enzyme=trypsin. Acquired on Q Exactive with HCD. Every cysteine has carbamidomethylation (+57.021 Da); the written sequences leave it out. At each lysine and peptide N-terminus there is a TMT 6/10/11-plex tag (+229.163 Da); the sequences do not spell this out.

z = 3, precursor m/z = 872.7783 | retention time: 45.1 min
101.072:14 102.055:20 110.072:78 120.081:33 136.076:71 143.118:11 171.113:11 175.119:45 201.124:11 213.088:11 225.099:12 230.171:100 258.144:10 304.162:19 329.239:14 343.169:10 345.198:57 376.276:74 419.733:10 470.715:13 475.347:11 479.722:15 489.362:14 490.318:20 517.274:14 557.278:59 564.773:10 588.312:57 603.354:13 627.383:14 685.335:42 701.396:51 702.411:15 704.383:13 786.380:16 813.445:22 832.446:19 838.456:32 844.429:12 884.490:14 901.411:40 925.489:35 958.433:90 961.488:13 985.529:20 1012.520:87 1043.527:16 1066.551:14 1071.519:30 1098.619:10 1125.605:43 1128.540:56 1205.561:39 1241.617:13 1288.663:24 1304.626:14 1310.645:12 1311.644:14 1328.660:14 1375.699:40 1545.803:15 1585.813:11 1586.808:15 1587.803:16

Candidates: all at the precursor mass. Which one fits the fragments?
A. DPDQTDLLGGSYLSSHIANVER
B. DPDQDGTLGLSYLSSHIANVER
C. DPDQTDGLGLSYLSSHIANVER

C, which is DPDQTDGLGLSYLSSHIANVER. Matched b and y fragment ions: 19 for A, 21 for B and 23 for C.

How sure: almost certain
What each peak is:
- 175.119: y1
- 304.162: y2
- 517.274: y4
- 588.312: y5
- 701.396: y6
- 838.456: y7
- 419.733: y7^2+
- 925.489: y8
- 1012.520: y9
- 1125.605: y10
- 1288.663: y11
- 1375.699: y12
- 1545.803: y14
- 345.198: b1
- 557.278: b3
- 685.335: b4
- 786.380: b5
- 901.411: b6
- 958.433: b7
- 1071.519: b8
- 1128.540: b9
- 1241.617: b10
- 1328.660: b11
- 1310.645: b11-H2O
- 1043.527: a8
- 143.118: GL-CO internal
- 171.113: GL internal
- 201.124: LS internal
- 213.088: PD internal
- 225.099: SH internal
- 258.144: GLS internal
- 101.072: imm(Q)
- 102.055: imm(E)
- 110.072: imm(H)
- 136.076: imm(Y)
- 230.171: whole tag
- 1311.644: b11-H2O 13C